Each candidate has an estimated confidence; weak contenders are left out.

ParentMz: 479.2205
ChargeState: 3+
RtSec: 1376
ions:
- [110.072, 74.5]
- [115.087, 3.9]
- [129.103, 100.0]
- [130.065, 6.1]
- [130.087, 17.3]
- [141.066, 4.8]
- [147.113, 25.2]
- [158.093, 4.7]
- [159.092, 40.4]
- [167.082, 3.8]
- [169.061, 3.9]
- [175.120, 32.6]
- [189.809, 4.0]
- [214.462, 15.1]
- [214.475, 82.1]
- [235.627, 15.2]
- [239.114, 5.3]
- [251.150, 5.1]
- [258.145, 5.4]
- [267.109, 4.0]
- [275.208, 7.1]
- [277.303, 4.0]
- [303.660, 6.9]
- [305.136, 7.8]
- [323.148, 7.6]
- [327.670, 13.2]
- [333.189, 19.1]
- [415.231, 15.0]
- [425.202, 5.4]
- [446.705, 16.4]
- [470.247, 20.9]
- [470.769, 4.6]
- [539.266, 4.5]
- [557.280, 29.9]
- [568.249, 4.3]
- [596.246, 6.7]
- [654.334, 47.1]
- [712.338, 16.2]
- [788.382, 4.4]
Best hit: ANHEGSWPSHGTR
P(correct): 0.99
Modifications: none
Calculated monoisotopic mass: 1434.6389 Da
Matched intensity: 49%
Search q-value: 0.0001
Species: Homo sapiens
Order taken from the database: A1-H3, E4-S6, G11-T12
Annotated peaks: 175.120 y1 | 333.189 y3 | 470.247 y4 | 235.627 y4^2+ | 557.280 y5 | 654.334 y6 | 327.670 y6^2+ | 323.148 b3 | 596.246 b6 | 539.266 y5-H2O | 169.061 b2-NH3 | 305.136 b3-H2O | 158.093 a2 | 568.249 a6 | 239.114 int(HE-CO) | 267.109 int(HE) | 110.072 H immonium | 159.092 W immonium

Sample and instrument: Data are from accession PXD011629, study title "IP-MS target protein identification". The sample: material: SDS-PAGE gel band of immunoprecipitate; treatment: immunoprecipitation with monoclonal antibody; extract: antibody pull-down, in-gel digest. Digest: trypsin. MS2 fragmentation method: HCD.